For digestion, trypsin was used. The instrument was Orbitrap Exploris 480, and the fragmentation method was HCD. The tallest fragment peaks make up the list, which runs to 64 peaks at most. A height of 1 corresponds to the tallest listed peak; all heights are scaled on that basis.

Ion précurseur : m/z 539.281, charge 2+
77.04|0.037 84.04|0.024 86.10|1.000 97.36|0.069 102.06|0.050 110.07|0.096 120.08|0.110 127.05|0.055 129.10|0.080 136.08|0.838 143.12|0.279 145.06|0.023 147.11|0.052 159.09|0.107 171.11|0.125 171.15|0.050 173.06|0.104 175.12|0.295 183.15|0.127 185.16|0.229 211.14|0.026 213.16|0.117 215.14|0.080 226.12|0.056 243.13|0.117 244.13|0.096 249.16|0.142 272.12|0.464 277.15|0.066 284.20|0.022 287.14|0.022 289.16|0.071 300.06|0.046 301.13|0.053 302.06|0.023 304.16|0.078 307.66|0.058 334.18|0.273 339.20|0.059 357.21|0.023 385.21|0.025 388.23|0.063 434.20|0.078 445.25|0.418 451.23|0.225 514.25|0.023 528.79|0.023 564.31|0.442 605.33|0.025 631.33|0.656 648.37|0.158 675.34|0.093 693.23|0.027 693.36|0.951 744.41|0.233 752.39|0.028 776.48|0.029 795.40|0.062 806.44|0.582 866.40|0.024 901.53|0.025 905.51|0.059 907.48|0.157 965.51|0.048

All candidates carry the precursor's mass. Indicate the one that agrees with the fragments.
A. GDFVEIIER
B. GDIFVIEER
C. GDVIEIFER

C, sequence GDVIEIFER.

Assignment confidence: near certain
Fragment annotation:
* 175.12 = y1
* 304.16 = y2
* 451.23 = y3
* 564.31 = y4
* 693.36 = y5
* 806.44 = y6
* 905.51 = y7
* 173.06 = b2
* 272.12 = b3
* 385.21 = b4
* 514.25 = b5
* 287.14 = y2-NH3
* 434.20 = y3-NH3
* 675.34 = y5-H2O
* 145.06 = a2
* 244.13 = a3
* 357.21 = a4
* 185.16 = VI-CO internal
* 213.16 = VI internal
* 215.14 = IE-CO internal
* 243.13 = IE internal
* 84.04 = E-H2O immonium
* 86.10 = L/I immonium
* 102.06 = E immonium
* 120.08 = F immonium